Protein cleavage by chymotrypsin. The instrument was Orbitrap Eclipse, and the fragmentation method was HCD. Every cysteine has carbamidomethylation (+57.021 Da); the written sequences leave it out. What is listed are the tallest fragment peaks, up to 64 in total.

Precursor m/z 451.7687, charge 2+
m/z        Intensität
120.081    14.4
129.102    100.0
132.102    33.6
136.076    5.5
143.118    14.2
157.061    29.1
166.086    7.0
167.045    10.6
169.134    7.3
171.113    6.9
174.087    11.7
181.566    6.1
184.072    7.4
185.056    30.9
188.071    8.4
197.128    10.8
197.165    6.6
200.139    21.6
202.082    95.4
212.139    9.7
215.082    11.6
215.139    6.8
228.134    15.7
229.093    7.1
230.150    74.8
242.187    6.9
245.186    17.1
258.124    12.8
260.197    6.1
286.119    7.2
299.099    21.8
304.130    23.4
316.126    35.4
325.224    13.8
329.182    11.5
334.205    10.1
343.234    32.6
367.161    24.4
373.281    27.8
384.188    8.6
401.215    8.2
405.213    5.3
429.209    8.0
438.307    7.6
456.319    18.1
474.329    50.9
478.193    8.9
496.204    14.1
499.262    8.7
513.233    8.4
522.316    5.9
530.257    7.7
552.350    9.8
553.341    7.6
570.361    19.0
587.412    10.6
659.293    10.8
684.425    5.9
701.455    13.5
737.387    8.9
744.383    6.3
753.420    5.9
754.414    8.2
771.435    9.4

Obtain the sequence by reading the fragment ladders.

For the precursor at m/z 451.7687 in charge state 2+, the neutral mass is 901.523 Da.

In the y series, reading runs from the C-terminus and begins at water plus a proton (19.018):
y1 132.102: +113.084 = L/I
y2 245.186: +113.084 = L/I
y3 373.281: +128.095 = K
y4 474.329: +101.048 = T
y5 587.412: +113.083 = L/I
y6 701.455: +114.043 = N
Delta (MH+ - last y): 201.08 = a gap that may be N + S (this step gives no order)

b fragments, read from the N-terminus, starting with one proton (1.007):
b2 202.082: +201.075 = a gap that may be N + S (this step gives no order)
b3 316.126: +114.044 = N
b4 429.209: +113.083 = L/I
b5 530.257: +101.048 = T
b7 771.435: +241.178 = a gap that may be K + L/I (this step gives no order)
Final b -> MH+ less water: 113.08 = L/I

Sequence with mass gaps: <gap 201.075>NLTKLL. Any L could be I.

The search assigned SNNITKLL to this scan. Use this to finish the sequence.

The gap of 201.075 is SN, calculated 201.075.
Total: 901.523 Da calculated, 901.523 Da from the precursor.

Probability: 99%
Fragment matches: y1 = 132.102, y2 = 245.186, y3 = 373.281, y4 = 474.329, y5 = 587.412, y6 = 701.455, b2 = 202.082, b3 = 316.126, b4 = 429.209, b5 = 530.257, b7 = 771.435, y4-H2O = 456.319, y6-NH3 = 684.425, b2-H2O = 184.072, b2-NH3 = 185.056, b3-NH3 = 299.099, b5-NH3 = 513.233, b7-H2O = 753.420, b7-NH3 = 754.414, a2 = 174.087, a4 = 401.215, internal ITK-H2O = 325.224, internal NIT = 329.182, internal ITK = 343.234